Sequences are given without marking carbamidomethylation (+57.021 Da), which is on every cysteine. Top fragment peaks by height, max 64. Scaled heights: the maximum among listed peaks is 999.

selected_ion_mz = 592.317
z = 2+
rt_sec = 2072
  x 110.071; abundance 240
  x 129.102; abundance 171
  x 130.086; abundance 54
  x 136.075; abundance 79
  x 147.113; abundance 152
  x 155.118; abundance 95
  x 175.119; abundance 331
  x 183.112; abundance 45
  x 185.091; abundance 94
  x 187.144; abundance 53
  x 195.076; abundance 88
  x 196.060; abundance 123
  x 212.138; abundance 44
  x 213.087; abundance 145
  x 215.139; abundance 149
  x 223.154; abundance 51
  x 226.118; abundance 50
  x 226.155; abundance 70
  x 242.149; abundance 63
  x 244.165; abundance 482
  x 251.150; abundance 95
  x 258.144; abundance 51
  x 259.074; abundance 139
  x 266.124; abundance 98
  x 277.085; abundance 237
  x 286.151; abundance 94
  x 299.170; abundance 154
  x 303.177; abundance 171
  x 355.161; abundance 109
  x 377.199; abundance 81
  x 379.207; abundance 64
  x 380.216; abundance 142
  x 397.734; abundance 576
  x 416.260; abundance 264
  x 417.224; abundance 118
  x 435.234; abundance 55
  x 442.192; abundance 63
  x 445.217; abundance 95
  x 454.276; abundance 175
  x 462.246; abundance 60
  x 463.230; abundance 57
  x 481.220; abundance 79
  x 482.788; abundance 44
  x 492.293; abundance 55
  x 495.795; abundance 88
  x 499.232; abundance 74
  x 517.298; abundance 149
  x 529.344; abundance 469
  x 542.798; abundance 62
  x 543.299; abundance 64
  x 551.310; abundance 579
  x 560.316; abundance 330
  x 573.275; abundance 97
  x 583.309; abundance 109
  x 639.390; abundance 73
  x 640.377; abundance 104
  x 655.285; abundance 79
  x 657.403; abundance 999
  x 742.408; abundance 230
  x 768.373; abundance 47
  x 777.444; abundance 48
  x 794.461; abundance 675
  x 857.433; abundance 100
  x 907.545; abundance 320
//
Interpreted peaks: 657.40 y5, 794.46 y6, 397.73 y6^2+, 529.34 y4, 175.12 y1, 560.32 precursor-CH4SO^2+, 907.55 y7, 416.26 y3, 110.07 Imm-H, 277.09 b2, 454.28 y7^2+, 303.18 y2, 213.09 b2-CH4SO, 259.07 b2-H2O, 583.31 precursor-H2O^2+, 640.38 y5-NH3, 266.12 internal HQ, 251.15 internal LH, 286.15 y2-NH3, 655.29 b5, 379.21 internal LHQ, 242.15 internal QI, 463.23 b4-CH4SO, 492.29 internal LHQI, 223.15 internal LH-CO, 768.37 b6
Peptide candidates:
1. EM[Oxidation]LHQIIQR	0.99
Elemental formula: C50H86N16O15S | Calculated monoisotopic mass: 1182.6179 Da | Share of listed intensity explained: 58% | Bond coverage: 7 of 8 | Taxon: Homo sapiens | Precursor neutral mass: 1182.619 Da | Residues whose order the peaks leave open: E1-M2

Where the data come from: The sample originates from Homo sapiens. The sample: clinical group: histologically normal; time: adult; material: CD8+ T cells; extract: SDS-PAGE gel protein fractionation; method: gel fractionation, LTQ Orbitrap Elite; fraction: 21. The digest was prepared with trypsin. Precursors were fragmented using HCD.